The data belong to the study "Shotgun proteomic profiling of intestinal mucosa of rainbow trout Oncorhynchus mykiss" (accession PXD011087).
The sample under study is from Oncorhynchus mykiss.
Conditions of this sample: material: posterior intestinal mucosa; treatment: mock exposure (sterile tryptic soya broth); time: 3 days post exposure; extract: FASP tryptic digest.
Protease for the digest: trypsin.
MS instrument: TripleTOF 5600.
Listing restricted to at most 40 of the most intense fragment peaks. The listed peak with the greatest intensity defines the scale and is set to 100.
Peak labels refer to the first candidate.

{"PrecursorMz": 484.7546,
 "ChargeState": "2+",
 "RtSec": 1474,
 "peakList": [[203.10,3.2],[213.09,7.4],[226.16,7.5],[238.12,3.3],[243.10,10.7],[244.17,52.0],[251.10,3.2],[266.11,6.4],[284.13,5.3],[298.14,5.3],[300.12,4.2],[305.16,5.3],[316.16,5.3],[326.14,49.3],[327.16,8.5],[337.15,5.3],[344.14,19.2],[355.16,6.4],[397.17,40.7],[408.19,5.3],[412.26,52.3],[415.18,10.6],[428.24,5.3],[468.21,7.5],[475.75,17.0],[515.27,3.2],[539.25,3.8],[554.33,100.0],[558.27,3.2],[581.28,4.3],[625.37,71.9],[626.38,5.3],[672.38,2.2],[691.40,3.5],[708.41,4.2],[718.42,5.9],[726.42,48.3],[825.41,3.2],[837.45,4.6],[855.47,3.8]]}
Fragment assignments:
- y2+ +PK, 244.17
- y4+ +PA, 412.26
- y6+ +AA, 554.33
- y7+ +A, 625.37
- y8+ +T, 726.42
- y9+ +E, 855.47
- y9++, 428.24
- b2+ +[Acetyl]-AE, 243.10
- b3+ +T, 344.14
- b4+ +A, 415.18
- y8-H2O+, 708.41
- y9-H2O+, 837.45
- b3-H2O+, 326.14
- b4-H2O+, 397.17
- b5-H2O+, 468.21
- b6-H2O+, 539.25
- precursor-H2O++, 475.75
Assignment: [Acetyl]-AETAAAPAPK [almost certain, 99%]
Calculated monoisotopic mass: 967.4975 Da
Error: -2.9 ppm
Bonds covered: 6 of 9